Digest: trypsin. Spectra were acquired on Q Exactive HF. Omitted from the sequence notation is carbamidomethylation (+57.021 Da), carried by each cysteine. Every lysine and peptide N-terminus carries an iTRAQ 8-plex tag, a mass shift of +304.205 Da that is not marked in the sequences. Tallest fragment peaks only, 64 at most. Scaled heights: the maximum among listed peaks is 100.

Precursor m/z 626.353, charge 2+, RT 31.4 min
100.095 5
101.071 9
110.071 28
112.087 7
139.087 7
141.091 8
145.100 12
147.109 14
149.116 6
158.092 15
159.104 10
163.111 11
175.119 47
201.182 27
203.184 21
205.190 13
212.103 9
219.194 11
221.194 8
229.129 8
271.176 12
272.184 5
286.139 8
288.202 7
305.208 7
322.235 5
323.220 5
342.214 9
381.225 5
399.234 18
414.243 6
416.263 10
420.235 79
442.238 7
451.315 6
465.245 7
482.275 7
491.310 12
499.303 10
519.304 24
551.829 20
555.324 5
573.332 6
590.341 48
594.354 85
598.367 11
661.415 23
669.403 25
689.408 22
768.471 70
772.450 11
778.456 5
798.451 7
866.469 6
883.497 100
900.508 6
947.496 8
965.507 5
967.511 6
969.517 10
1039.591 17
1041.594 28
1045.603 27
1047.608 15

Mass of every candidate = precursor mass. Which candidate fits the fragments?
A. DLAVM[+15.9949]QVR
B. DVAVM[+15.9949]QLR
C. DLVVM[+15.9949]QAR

It is B, DVAVM[+15.9949]QLR.

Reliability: 99%
Matched peaks: p-64^2+ 594.354, b1 420.235, y7-64 768.471, b3 590.341, y1 175.119, y6-64 669.403, b2 519.304, a4 661.415, b4 689.408, y3-17 399.234, y1-17 158.092, a2 491.310, y2-17 271.176, b5-64 772.450, y3 416.263, immonium Q 101.071, intact tag 305.208, y2 288.202, immonium R-17 112.087, b6-64 900.508